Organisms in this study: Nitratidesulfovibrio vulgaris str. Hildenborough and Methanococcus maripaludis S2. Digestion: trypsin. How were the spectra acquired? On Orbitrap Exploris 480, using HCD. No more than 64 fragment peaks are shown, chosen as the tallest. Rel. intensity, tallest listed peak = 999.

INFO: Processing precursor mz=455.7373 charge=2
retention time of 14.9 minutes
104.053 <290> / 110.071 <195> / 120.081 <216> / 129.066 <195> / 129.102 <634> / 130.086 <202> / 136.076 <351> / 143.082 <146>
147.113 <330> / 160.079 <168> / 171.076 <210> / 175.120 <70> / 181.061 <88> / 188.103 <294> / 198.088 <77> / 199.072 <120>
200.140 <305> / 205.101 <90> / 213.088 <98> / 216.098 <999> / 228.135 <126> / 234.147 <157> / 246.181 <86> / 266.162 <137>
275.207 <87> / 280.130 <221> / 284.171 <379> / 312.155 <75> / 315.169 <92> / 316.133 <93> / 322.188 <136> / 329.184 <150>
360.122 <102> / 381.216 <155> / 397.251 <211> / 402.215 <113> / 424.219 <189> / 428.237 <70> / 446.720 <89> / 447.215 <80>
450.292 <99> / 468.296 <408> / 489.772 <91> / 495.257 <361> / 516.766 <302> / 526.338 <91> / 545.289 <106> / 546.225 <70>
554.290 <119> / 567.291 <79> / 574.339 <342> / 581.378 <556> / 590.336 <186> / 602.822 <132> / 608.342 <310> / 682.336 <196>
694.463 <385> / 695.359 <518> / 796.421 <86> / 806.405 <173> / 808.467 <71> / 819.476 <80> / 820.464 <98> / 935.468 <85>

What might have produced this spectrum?
NTSINFSK
Estimated confidence: 99%

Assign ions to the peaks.
mz,ion
120.081,immonium F
129.102,y1-H2O
130.086,y1-NH3
147.113,y1
188.103,a2
198.088,b2-H2O
199.072,b2-NH3
216.098,b2
234.147,y2
315.169,int SIN
381.216,y3
495.257,y4
590.336,y5-H2O
608.342,y5
796.421,y7

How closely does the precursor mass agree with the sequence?
Calc. m/z 455.7351, error +4.9 ppm.

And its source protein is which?
DNA double-strand break repair Rad50 ATPase (rad50, P62134, Methanococcus maripaludis), residues 16 to 23.